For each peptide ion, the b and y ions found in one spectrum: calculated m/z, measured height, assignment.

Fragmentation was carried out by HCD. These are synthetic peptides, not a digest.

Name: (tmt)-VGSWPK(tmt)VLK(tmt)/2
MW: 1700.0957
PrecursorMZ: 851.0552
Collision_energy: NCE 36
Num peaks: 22
329.239 310 b1
376.276 400 y1
386.260 170 b2
473.292 400 b3
489.360 250 y2
521.873 390 y5(2+)
557.345 80 b6(2+)
588.428 140 y3
606.879 170 b7(2+)
614.913 140 y6(2+)
658.429 60 y7(2+)
659.371 400 b4
663.421 150 b8(2+)
686.939 230 y8(2+)
945.686 60 y4
1042.739 999 y5
1113.682 170 b6
1212.750 210 b7
1228.818 140 y6
1315.850 90 y7
1325.835 140 b8
1372.872 350 y8

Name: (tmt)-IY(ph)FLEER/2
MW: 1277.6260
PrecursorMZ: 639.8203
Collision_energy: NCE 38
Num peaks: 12
175.119 789 y1
304.162 999 y2
343.254 250 b1
433.204 100 y3
546.288 50 y4
586.284 210 b2
693.357 60 y5
733.352 370 b3
846.436 300 b4
936.386 120 y6
975.479 360 b5
1104.522 160 b6

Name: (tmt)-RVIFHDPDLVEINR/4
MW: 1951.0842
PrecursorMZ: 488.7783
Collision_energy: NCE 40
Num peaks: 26
175.119 210 y1
193.639 20 b1(2+)
289.162 80 y2
294.855 30 b5(3+)
299.716 40 b3(2+)
333.198 110 b6(3+)
365.548 10 b7(3+)
373.250 100 b4(2+)
386.271 50 b1
402.246 240 y3
403.891 90 b8(3+)
441.779 210 b5(2+)
485.340 20 b2
499.293 999 b6(2+)
531.289 500 y4
547.819 40 b7(2+)
598.424 50 b3
605.333 400 b8(2+)
630.357 230 y5
661.875 20 b9(2+)
743.441 80 y6
745.492 100 b4
858.468 40 y7
882.551 20 b5
955.521 10 y8
997.578 50 b6

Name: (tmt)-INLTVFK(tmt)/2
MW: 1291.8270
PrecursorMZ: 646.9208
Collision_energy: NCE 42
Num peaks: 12
343.254 769 b1
376.276 719 y1
457.297 999 b2
523.344 919 y2
570.381 450 b3
622.413 400 y3
671.429 649 b4
723.460 380 y4
770.497 270 b5
836.544 150 y5
917.566 90 b6
950.587 270 y6

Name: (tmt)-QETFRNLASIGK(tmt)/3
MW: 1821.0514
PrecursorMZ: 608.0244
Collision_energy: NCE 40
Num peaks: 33
120.081 260 Imm-F
273.694 10 y3(2+)
317.210 20 y4(2+)
358.229 290 b1
376.276 280 y1
433.297 999 y2
446.248 270 b5(2+)
487.271 350 b2
503.269 160 b6(2+)
544.343 30 y8(2+)
546.381 310 y3
559.811 80 b7(2+)
588.319 480 b3
595.330 90 b8(2+)
617.877 50 y9(2+)
633.413 689 y4
638.846 170 b9(2+)
668.401 150 y10(2+)
695.388 40 b10(2+)
704.450 509 y5
723.899 70 b11(2+)
732.922 350 y11(2+)
735.387 280 b4
817.534 160 y6
891.489 40 b5
931.577 160 y7
1005.531 40 b6
1118.616 30 b7
1189.653 40 b8
1276.685 60 b9
1389.769 20 b10
1446.790 30 b11
1464.837 50 y11

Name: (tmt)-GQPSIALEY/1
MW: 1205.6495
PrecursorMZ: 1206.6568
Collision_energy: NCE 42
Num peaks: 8
182.081 10 y1
287.192 729 b1
415.250 999 b2
512.303 120 b3
599.335 629 b4
712.419 180 b5
783.456 100 b6
896.540 10 b7

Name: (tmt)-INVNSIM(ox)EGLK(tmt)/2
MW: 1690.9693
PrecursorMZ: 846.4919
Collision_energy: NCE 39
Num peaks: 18
343.254 839 b1
376.276 909 y1
457.297 999 b2
489.360 200 y2
546.381 739 y3
556.366 440 b3
670.409 440 b4
675.424 290 y4
757.441 569 b5
822.459 50 y5
870.525 270 b6
935.543 20 y6
1022.575 30 y7
1136.618 20 y8
1146.603 20 b8
1203.624 10 b9
1235.687 20 y9
1349.730 20 y10

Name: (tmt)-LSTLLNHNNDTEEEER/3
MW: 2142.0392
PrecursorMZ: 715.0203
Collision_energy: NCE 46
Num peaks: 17
175.119 569 y1
304.162 380 y2
343.254 360 b1
430.286 519 b2
433.204 120 y3
504.806 20 b7(2+)
531.334 999 b3
562.247 130 y4
644.418 689 b4
676.362 10 b10(2+)
691.289 60 y5
757.502 250 b5
792.337 230 y6
871.545 170 b6
907.364 50 y7
1021.407 50 y8
1135.450 50 y9

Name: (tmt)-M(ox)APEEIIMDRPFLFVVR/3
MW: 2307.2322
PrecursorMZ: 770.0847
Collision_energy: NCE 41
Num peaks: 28
175.119 999 y1
274.187 80 y2
373.256 50 y3
377.206 70 b1
439.268 30 y7(2+)
448.243 70 b2
517.319 559 y8(2+)
520.324 100 y4
574.832 50 y9(2+)
633.408 100 y5
640.353 20 y10(2+)
674.338 40 b4
696.895 40 y11(2+)
716.362 30 b10(2+)
753.437 150 y12(2+)
780.477 80 y6
803.381 120 b5
817.958 70 y13(2+)
838.423 20 b12(2+)
877.529 629 y7
882.479 30 y14(2+)
894.965 40 b13(2+)
916.465 50 b6
931.006 220 y15(2+)
966.524 180 y16(2+)
968.499 30 b14(2+)
1029.549 20 b7
1033.630 60 y8

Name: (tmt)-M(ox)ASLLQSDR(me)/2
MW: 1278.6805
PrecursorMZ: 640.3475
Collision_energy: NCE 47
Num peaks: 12
189.135 999 y1
304.162 60 y2
377.206 30 b1
391.194 50 y3
448.243 20 b2
519.252 30 y4
535.275 30 b3
632.336 30 y5
648.359 30 b4
745.420 60 y6
832.452 40 y7
903.489 100 y8